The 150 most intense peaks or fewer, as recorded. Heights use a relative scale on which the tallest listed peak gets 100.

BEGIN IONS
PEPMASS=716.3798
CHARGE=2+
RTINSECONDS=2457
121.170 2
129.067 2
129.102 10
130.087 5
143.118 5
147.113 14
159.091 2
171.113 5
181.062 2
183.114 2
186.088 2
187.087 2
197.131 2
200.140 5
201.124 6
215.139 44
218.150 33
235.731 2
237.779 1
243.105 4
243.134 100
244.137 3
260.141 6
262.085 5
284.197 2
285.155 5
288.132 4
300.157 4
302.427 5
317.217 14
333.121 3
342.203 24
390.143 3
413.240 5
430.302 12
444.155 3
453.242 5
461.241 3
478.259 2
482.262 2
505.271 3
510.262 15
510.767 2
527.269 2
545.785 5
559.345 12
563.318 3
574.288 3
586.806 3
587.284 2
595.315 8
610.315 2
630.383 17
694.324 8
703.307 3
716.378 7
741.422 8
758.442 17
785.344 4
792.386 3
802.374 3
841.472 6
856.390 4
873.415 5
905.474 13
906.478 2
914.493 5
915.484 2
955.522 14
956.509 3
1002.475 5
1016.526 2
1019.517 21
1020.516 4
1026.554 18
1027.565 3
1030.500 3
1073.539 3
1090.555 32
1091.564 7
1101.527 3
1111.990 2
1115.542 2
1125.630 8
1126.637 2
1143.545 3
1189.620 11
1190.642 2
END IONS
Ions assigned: y1 +K at 147.113, y2 +A at 218.150, y3 +V at 317.217, y4 +L at 430.302, y5 +E at 559.345, y6 +A at 630.383, y7 +Q at 758.442, y8 +M[Oxidation] at 905.474, y8(2+) at 453.242, y9 +N at 1019.517, y9(2+) at 510.262, y10 +A at 1090.555, y10(2+) at 545.785, y11 +V at 1189.620, y11(2+) at 595.315, b2 +LE at 243.134, b3 +V at 342.203, b4 +A at 413.240, b7 +NM[Oxidation]Q at 802.374, b8 +A at 873.415, b10 +EL at 1115.542, y1-H2O at 129.102, y1-NH3 at 130.087, y2-H2O at 200.140, y2-NH3 at 201.124, y7-NH3 at 741.422, y8-CH4SO at 841.472, y9-CH4SO at 955.522, y10-CH4SO at 1026.554, y10-NH3 at 1073.539, y11-CH4SO at 1125.630, y11-CH4SO(2+) at 563.318, y11-NH3(2+) at 586.806, b6-CH4SO at 610.315, b7-NH3 at 785.344, b8-NH3 at 856.390, a2 at 215.139, p(2+) at 716.378, int. VA-CO at 143.118, int. VA at 171.113, int. AN at 186.088, int. NM[Oxidation] at 262.085, int. LVA at 284.197, int. VAN at 285.155, int. EVA at 300.157, int. ANM[Oxidation] at 333.121, int. NM[Oxidation]Q at 390.143, b2 isotope at 244.137, y9(2+) isotope at 510.767, y8 isotope at 906.478, y9 isotope at 1020.516, y10-CH4SO isotope at 1027.565, y10 isotope at 1091.564, y11-CH4SO isotope at 1126.637
Assignment: LEVANM[Oxidation]QAELVAK
Assignment confidence: very high, 99%
PTMs: oxidation on M6
Molecular formula: C61H106N16O21S
Monoisotopic mass: 1430.7439 Da
Protein: Apolipoprotein B-100 (APOB, P04114)
Position in protein: 864-876
Protein's organism: Homo sapiens
Observed mass: 1430.745 Da
Stretches of unproven order: L1-E2

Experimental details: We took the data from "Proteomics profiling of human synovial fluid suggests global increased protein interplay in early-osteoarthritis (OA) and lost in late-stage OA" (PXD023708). The sample analysed here came from Homo sapiens. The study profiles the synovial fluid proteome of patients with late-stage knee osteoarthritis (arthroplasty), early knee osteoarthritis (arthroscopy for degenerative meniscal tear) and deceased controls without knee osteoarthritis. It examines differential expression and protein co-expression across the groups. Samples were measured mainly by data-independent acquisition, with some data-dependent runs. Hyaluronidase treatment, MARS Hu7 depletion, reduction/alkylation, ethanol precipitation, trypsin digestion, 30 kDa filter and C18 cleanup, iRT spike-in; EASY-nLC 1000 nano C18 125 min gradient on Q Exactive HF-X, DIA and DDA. Sample conditions: material: synovial fluid; clinical group: knee osteoarthritis. The protease used was trypsin. The instrument was Q Exactive HF-X, and the fragmentation method was HCD.